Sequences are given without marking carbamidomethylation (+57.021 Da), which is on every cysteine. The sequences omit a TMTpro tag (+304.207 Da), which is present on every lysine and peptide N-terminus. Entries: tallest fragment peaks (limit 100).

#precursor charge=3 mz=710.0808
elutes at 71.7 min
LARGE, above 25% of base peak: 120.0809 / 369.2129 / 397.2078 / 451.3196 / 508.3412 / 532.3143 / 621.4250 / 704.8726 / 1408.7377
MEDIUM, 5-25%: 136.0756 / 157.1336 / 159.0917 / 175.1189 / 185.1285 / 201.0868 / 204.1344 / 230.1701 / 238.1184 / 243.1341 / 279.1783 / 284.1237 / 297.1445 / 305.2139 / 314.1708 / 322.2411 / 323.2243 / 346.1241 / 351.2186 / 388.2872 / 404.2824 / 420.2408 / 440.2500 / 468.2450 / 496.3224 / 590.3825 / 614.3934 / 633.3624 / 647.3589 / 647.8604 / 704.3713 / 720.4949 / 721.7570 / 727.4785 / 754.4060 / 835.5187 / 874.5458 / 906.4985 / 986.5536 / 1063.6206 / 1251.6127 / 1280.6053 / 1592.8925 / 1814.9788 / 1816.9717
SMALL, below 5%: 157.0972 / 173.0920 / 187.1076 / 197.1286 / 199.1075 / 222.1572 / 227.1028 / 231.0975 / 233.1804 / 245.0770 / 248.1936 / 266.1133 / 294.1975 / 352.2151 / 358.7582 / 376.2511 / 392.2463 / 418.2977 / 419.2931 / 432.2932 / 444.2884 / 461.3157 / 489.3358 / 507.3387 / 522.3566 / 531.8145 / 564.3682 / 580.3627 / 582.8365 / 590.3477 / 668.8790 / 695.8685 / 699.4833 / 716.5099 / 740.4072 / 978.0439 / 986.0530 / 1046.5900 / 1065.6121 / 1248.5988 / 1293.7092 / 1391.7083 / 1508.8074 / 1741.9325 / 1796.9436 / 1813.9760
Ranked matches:
1. RLGIFGDTEDVLGK - 0.99
Chemical formula: C83[13C]14H160N20[15N]4O28; Error: +1.0 ppm; Intensity explained: 49%; Protein's organism: Rattus norvegicus; Measured neutral mass: 2127.221 Da
Assignments: 120.0809 F immonium, 231.0975 int(TE), 245.0770 int(ED), 305.2139 tag ion, 346.1241 int(DTE), 451.3196 y1, 461.3157 b1, 508.3412 y2, 532.3143 b7 2+, 582.8365 b8 2+, 614.3934 b3-NH3, 621.4250 y3, 647.3589 b9 2+, 647.8604 b9 2+ 13C, 695.8685 b10-H2O 2+, 704.8726 b10 2+, 720.4949 y4, 727.4785 b4-NH3, 740.4072 y11-H2O 2+, 754.4060 b11 2+, 835.5187 y5, 874.5458 b5-NH3, 1046.5900 b7-NH3, 1063.6206 b7, 1065.6121 y7, 1293.7092 b9, 1391.7083 b10-NH3, 1408.7377 b10

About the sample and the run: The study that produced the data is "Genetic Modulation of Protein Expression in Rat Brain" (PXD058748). The analysed material came from Rattus norvegicus. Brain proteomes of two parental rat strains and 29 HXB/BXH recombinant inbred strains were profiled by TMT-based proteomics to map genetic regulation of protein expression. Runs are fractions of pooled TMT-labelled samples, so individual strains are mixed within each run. The sample: material: whole brain. The sample was digested using trypsin. Acquired on Orbitrap Fusion with HCD.